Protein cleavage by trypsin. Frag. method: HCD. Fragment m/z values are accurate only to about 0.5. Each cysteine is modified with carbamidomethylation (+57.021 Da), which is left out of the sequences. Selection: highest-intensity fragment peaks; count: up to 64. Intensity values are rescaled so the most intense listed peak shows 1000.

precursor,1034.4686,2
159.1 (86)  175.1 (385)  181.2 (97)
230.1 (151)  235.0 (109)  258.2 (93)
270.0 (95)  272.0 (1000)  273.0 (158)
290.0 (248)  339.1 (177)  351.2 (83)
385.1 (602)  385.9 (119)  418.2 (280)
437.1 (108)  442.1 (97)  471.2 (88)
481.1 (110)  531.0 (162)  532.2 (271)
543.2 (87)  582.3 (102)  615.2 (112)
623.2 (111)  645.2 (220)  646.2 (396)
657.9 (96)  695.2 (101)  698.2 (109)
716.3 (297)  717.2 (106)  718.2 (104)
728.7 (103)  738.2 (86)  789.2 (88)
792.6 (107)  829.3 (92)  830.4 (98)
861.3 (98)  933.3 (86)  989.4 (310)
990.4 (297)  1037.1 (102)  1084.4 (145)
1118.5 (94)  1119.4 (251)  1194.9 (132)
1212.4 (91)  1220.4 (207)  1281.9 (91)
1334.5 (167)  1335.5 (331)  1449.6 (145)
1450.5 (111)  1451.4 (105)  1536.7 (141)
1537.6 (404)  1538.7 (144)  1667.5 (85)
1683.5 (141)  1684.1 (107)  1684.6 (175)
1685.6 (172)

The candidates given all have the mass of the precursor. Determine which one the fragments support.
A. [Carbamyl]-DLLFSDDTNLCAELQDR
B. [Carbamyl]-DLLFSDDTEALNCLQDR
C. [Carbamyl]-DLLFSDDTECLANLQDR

C, i.e. [Carbamyl]-DLLFSDDTECLANLQDR. Totals of matched b and y ions: 14 for A, 15 for B and 18 for C.

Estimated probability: 90%
What each peak is: 175.1 -> y1, 290.0 -> y2, 418.2 -> y3, 645.2 -> y5, 829.3 -> y7, 989.4 -> y8, 1118.5 -> y9, 1449.6 -> y12, 1536.7 -> y13, 1683.5 -> y14, 272.0 -> b2, 385.1 -> b3, 532.2 -> b4, 1537.6 -> b13, 698.2 -> y6-H2O, 716.3 -> y6 or b6-H2O, 1334.5 -> y11 or b11-H2O, 385.9 -> b3 isotope, 1450.5 -> y12 isotope, 1538.7 -> b13 isotope